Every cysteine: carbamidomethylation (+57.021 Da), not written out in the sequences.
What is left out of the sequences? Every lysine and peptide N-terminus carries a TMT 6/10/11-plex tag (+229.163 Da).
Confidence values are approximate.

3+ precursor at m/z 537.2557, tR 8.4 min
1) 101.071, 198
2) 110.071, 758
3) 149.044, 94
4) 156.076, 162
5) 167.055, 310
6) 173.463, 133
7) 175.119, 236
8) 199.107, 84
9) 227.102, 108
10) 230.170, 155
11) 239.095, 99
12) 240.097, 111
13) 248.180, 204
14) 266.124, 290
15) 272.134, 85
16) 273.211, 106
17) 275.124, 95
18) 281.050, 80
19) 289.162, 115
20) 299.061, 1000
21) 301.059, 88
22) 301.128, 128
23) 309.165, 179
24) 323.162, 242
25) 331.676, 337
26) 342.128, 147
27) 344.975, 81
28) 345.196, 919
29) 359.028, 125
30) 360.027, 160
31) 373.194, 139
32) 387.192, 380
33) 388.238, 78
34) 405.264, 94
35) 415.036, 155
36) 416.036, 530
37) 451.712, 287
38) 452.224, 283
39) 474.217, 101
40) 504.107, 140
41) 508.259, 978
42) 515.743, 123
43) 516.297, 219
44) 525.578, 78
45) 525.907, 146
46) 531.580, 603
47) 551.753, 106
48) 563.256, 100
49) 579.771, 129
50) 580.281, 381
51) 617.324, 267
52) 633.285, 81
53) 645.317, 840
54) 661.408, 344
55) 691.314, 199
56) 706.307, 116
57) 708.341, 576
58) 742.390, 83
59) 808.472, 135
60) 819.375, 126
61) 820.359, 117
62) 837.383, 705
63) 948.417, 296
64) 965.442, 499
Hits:
1. N(deam)YHQEQQYNR, 99%
Modifications: deamidation on N1; Precursor error: -1.9 ppm; Cleavages seen: 9 of 9; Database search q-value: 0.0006; From protein: Uncharacterized protein (CTHT_0006400, G0RYE4); Protein's organism: Chaetomium thermophilum; Neutral mass: 1608.745 Da
Annotated peaks:
1) 101.071, 198 = Q immonium
2) 110.071, 758 = H immonium
3) 149.044, 94 = ?
4) 156.076, 162 = ?
5) 167.055, 310 = ?
6) 173.463, 133 = ?
7) 175.119, 236 = y1
8) 199.107, 84 = ?
9) 227.102, 108 = ?
10) 230.170, 155 = intact tag
11) 239.095, 99 = ?
12) 240.097, 111 = ?
13) 248.180, 204 = ?
14) 266.124, 290 = internal-HQ
15) 272.134, 85 = y2-17
16) 273.211, 106 = ?
17) 275.124, 95 = ?
18) 281.050, 80 = ?
19) 289.162, 115 = y2
20) 299.061, 1000 = ?
21) 301.059, 88 = ?
22) 301.128, 128 = internal-YH
23) 309.165, 179 = ?
24) 323.162, 242 = b3^2+
25) 331.676, 337 = ?
26) 342.128, 147 = ?
27) 344.975, 81 = ?
28) 345.196, 919 = b1
29) 359.028, 125 = ?
30) 360.027, 160 = ?
31) 373.194, 139 = ?
32) 387.192, 380 = b4^2+
33) 388.238, 78 = ?
34) 405.264, 94 = ?
35) 415.036, 155 = ?
36) 416.036, 530 = ?
37) 451.712, 287 = b5^2+
38) 452.224, 283 = y3
39) 474.217, 101 = y7-18^2+
40) 504.107, 140 = ?
41) 508.259, 978 = b2
42) 515.743, 123 = b6^2+
43) 516.297, 219 = ?
44) 525.578, 78 = ?
45) 525.907, 146 = ?
46) 531.580, 603 = p-17^3+
47) 551.753, 106 = y8^2+
48) 563.256, 100 = y4-17
49) 579.771, 129 = b7^2+
50) 580.281, 381 = y4
51) 617.324, 267 = a3
52) 633.285, 81 = y9^2+
53) 645.317, 840 = b3
54) 661.408, 344 = ?
55) 691.314, 199 = y5-17
56) 706.307, 116 = ?
57) 708.341, 576 = y5
58) 742.390, 83 = ?
59) 808.472, 135 = ?
60) 819.375, 126 = y6-18
61) 820.359, 117 = y6-17
62) 837.383, 705 = y6
63) 948.417, 296 = y7-17
64) 965.442, 499 = y7

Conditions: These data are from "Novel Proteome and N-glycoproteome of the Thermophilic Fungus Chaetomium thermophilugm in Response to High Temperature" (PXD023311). Origin (species): Thermochaetoides thermophila. The digesting enzyme was trypsin. MS/MS on Q Exactive Plus, fragmentation by HCD.